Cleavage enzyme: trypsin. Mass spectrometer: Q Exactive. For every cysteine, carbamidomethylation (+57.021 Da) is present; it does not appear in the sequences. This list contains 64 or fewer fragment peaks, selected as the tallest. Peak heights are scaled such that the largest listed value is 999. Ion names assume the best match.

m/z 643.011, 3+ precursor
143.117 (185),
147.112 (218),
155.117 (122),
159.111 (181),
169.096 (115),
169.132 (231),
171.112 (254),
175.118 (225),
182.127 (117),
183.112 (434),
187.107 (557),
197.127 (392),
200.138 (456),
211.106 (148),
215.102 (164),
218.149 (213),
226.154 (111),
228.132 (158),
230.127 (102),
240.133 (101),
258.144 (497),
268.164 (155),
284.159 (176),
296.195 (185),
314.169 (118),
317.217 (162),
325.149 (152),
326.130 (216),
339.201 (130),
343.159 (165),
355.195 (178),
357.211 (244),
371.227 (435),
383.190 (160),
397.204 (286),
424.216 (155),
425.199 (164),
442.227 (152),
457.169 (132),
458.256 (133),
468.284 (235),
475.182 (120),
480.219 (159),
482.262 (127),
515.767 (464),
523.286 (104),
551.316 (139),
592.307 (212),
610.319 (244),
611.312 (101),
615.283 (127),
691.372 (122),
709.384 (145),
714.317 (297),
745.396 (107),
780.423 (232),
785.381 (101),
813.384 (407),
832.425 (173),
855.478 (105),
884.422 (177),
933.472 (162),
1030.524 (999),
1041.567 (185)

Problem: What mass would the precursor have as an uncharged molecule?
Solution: 1926.011 Da, which is the difference m/z − 1.00728 multiplied by 3.

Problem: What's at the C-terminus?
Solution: K = lysine.

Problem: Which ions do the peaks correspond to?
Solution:
ion	m/z
y(1)	147.112
y(2)	218.149
y(3)	317.217
y(3)^2	159.111
y(5)	551.316
y(7)	745.396
y(8)	832.425
y(9)	933.472
y(10)	1030.524
y(10)^2	515.767
b(2)	228.132
b(3)	343.159
b(4)	442.227
y(4)-NH3	371.227
y(12)-NH3^2	592.307
b(2)-NH3	211.106
b(3)-H2O	325.149
b(3)-NH3	326.130
b(4)-H2O	424.216
b(4)-NH3	425.199
b(5)-H2O	523.286
b(6)-H2O	610.319
b(7)-H2O	709.384
b(8)-H2O	780.423
a(2)	200.138
internal VA-CO	143.117
internal VS-H2O	169.096
internal VP-CO	169.132
internal VA	171.112
internal VS	187.107
internal VP	197.127
internal VD	215.102
internal SVA-H2O	240.133
internal SVA	258.144
internal AVP	268.164
internal VDV	314.169
internal VSVA	357.211
internal PTSGH	480.219

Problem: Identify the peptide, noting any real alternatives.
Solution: QVDVVSVAVPTSGHYAVAK
Confidence: firm, 99%

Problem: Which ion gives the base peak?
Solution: mz=1030.524; ion=y(10); description=the last 10 residues (PTSGHYAVAK), charge 1+